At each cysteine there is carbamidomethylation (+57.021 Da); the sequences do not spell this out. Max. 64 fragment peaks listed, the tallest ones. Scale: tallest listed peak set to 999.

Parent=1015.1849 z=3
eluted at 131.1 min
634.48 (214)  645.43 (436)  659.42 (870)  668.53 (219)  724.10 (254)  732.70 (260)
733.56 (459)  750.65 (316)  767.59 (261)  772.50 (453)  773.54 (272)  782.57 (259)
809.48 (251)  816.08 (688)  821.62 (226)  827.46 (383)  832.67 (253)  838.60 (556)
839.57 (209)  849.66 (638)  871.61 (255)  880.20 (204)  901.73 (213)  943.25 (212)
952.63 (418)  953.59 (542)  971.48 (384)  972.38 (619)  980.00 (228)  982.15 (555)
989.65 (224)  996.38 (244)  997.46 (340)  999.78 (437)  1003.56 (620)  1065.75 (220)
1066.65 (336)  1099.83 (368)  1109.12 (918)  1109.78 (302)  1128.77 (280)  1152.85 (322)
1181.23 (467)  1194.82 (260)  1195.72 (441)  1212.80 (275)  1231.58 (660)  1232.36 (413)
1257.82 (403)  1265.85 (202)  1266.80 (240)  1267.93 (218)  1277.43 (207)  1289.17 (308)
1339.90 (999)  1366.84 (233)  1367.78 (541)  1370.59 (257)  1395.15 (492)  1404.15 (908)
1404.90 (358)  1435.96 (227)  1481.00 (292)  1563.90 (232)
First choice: VHETDTGSPEVQIAVLTAEIN(deam)AVNEHLR
Posterior probability: 85%
Alternative assignments: VHETDTGSPEVQIAVLTAEINAVN(deam)EHLR [10%]
Same sequence; the site is what is uncertain.
Mods: deamidation on N21
Error: +2.3 ppm
Matched intensity: 43%
Bonds covered: 17 of 27
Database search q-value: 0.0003
From protein: Small ribosomal subunit protein uS15 (rpsO, A6QGH2)
Protein positions: 17-44
Residues whose order the peaks leave open: V1-H2, P9-E10, V11-V15, N24-R28
Fragment ions (first sequence):
  668.53 y5
  767.59 y6
  838.60 y7
  953.59 y8
  1066.65 y9
  1195.72 y10
  1266.80 y11
  1367.78 y12
  1481.00 y13
  996.38 y18^2
  1109.12 y20^2
  1152.85 y21^2
  1181.23 y22^2
  1231.58 y23^2
  1289.17 y24^2
  1339.90 y25^2
  1404.15 y26^2
  827.46 b8
  1563.90 b15
  782.57 b15^2
  989.65 b19^2
  809.48 b8-18
  724.10 b14-18^2
  821.62 y23^3 or y7-17
  839.57 y7 isotope
  1267.93 y11 isotope

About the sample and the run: Species of origin: Staphylococcus aureus subsp. aureus str. Newman. Experimental condition: strain: Newman; material: cells; medium: chemically defined medium without methionine; treatment: methionine addition after methionine deprivation; dose: 10 mM methionine; time: 240 min after methionine addition; method: Orbitrap Elite, label-free. The protease used was trypsin. The fragments were produced by CID. Fragments were measured at unit resolution, so match them within 0.5 m/z.